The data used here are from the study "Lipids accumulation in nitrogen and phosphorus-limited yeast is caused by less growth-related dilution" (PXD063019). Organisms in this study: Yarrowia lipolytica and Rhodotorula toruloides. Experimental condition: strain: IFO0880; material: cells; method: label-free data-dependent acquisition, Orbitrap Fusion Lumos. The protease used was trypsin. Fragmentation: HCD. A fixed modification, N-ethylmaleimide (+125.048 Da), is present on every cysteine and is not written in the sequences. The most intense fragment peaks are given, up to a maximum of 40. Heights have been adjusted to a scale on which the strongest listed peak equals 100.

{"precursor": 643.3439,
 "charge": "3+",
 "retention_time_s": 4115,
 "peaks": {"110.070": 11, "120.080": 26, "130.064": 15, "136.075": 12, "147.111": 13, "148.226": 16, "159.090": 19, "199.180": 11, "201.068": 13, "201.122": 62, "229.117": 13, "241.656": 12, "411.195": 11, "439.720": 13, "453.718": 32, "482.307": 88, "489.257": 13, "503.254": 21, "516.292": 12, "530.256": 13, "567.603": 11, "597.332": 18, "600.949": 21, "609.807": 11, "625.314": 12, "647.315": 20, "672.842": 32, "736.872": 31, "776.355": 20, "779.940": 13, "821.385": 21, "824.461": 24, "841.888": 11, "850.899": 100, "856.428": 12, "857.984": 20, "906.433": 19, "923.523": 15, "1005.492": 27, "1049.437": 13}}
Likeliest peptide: PDDIHSQLVVNIDPPIR
Chance of being right: 90%
Elemental formula: C85H138N24O27; Error: -3.3 ppm; Intensity explained: 32%; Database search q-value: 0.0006; Measured neutral mass: 1927.010 Da
Explained peaks: 482.307 is y4 | 241.656 is y4^2 | 597.332 is y5 | 824.461 is y7 | 923.523 is y8 | 906.433 is b8 | 453.718 is b8^2 | 1005.492 is b9 | 503.254 is b9^2 | 609.807 is b11^2 | 110.070 is immonium H